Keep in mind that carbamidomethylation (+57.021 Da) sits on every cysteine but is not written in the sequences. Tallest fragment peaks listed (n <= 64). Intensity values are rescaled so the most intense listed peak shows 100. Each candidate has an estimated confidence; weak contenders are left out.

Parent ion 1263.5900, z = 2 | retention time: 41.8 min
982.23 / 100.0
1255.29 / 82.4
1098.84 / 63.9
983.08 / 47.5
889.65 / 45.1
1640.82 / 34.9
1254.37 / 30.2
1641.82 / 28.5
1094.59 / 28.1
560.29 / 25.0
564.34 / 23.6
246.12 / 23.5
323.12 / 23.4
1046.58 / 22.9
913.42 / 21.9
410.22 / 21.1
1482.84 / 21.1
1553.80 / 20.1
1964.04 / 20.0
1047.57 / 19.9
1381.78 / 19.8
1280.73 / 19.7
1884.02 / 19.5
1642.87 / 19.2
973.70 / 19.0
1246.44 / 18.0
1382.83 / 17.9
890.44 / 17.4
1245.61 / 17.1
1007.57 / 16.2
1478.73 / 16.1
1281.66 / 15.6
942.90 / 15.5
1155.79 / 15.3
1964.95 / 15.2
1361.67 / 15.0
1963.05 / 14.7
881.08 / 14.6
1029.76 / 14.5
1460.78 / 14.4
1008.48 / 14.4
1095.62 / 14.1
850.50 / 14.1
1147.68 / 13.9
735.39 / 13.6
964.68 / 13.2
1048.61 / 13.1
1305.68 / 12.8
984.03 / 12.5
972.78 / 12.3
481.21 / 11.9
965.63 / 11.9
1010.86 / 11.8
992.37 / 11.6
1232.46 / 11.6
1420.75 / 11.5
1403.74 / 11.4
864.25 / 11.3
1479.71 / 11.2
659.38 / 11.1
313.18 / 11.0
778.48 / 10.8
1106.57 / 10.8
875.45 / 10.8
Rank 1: no confident match

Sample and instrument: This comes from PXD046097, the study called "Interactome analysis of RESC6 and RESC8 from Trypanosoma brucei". Sample source (organism): Trypanosoma brucei. Conditions of this sample: strain: procyclic form 29-13; material: mitochondrial extract; extract: streptavidin pulldown of biotinylated proteins; genotype: RESC6-TurboID, RESC14 RNAi. Proteins were subjected to digestion with trypsin. Instrument used: Orbitrap Fusion Lumos. Fragmentation used: HCD. Expect fragment mass errors of up to 0.5 m/z.